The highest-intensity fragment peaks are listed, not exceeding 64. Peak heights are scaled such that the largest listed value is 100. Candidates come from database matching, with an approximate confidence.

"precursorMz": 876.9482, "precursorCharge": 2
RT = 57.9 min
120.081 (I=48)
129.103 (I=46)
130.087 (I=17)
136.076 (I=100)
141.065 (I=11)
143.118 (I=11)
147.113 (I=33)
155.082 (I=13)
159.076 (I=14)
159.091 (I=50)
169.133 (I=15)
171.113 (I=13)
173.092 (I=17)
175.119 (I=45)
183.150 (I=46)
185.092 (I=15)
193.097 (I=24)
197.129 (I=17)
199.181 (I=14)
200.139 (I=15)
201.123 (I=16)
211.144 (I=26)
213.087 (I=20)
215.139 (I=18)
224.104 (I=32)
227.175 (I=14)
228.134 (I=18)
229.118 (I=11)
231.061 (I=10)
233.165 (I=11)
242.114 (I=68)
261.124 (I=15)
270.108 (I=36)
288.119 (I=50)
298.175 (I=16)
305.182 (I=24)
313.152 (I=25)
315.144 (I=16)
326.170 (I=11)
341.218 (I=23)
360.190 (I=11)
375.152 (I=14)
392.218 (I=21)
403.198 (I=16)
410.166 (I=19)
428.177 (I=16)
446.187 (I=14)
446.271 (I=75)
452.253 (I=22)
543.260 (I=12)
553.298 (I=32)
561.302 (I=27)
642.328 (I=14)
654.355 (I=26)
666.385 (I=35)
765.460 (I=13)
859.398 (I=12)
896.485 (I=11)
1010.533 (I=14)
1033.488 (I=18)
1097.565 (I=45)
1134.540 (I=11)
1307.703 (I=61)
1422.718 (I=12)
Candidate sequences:
* ASTADPLSNMVLTFSAK, probability 0.99
PTMs: none
Calculated monoisotopic mass: 1751.8764 Da
Precursor mass error: +3.1 ppm
Intensity explained: 48%
Bond coverage: 11 of 16
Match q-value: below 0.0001
Taxon: Mus musculus
Fragment annotation: 147.113 is y1 | 305.182 is y3 | 452.253 is y4 | 553.298 is y5 | 666.385 is y6 | 896.485 is y8 | 1010.533 is y9 | 1097.565 is y10 | 1307.703 is y12 | 654.355 is y12 2+ | 1422.718 is y13 | 159.076 is b2 | 446.187 is b5 | 129.103 is y1-H2O | 130.087 is y1-NH3 | 200.139 is y2-H2O | 201.123 is y2-NH3 | 141.065 is b2-H2O | 242.114 is b3-H2O | 313.152 is b4-H2O | 428.177 is b5-H2O | 270.108 is int(TAD-H2O) | 288.119 is int(TAD) | 298.175 is int(PLS) | 326.170 is int(DPL) | 375.152 is int(STAD) | 543.260 is int(PLSNM) | 642.328 is int(PLSNMV) | 120.081 is Imm-F

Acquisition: Source species: Mus musculus. Sample details: material: kidney mitochondrial membranes; genotype: wild type; health: healthy; time: age 4-5 weeks. Proteins were digested with trypsin. Instrument used: Q Exactive HF. Fragmentation used: HCD.